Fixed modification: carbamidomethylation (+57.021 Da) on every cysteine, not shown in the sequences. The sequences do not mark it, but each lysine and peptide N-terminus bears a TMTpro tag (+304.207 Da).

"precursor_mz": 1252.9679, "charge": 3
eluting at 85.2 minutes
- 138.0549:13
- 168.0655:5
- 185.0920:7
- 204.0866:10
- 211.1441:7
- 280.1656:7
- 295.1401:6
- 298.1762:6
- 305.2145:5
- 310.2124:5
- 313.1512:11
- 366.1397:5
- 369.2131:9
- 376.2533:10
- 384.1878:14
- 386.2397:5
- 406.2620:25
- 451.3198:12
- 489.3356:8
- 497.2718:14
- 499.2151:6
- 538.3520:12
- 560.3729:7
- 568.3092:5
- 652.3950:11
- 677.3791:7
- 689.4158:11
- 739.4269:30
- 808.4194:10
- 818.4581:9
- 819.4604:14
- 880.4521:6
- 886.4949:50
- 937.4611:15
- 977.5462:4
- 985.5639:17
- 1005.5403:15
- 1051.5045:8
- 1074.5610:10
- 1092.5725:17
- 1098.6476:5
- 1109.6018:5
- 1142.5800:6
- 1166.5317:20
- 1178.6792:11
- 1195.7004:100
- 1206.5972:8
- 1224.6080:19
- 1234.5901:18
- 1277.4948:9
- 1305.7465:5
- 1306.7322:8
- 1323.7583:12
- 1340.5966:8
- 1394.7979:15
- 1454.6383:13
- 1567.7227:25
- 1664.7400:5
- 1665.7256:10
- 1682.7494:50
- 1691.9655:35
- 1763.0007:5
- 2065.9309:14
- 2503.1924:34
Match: TPSSMENDSSNLDPSQAPSLAQPLVFSNSK, very high
Chemical formula: C148[13C]14H260N38[15N]4O57S
Calculated mass: 3755.8809 Da
Matched intensity: 71%
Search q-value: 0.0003
Species: Rattus norvegicus
Observed mass: 3755.882 Da
Order taken from the database: P2-S4, P14-Q16, P18-L20
Explained peaks:
y8 1195.7004
y5 886.4949
b13 1682.7494
y13 1691.9655
y4 739.4269
b1 406.2620
b12 1567.7227
b8 1166.5317
y6 985.5639
b6 937.4611
y10 1394.7979
int PSQA 384.1878
int PSLAQ 497.2718
b17 2065.9309
b11 1454.6383
y9 1323.7583
y1 451.3198
y2 538.3520
y8-NH3 1178.6792
y3 652.3950
int PSQ 313.1512
b5 808.4194
b13-NH3 1665.7256
int APSL 369.2131
b7 1051.5045
y9-NH3 1306.7322
b10 1340.5966
b4 677.3791
int PS 185.0920
int PL 211.1441
int PSL-H2O 280.1656
int PSQ-H2O 295.1401
int PSL 298.1762
b13-H2O 1664.7400
y9-H2O 1305.7465
y14 1763.0007
y7 1098.6476
whole tag 305.2145
int PLV 310.2124

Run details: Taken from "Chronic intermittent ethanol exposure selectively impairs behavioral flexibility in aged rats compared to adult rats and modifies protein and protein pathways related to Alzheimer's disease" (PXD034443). Sample origin: Rattus norvegicus. Sample details: material: hippocampus; time: aged (70 weeks old at start); tmt mix: ethanol gavage and water gavage rats; fraction: 2. Proteins were proteolysed with trypsin. The instrument used was Q Exactive HF.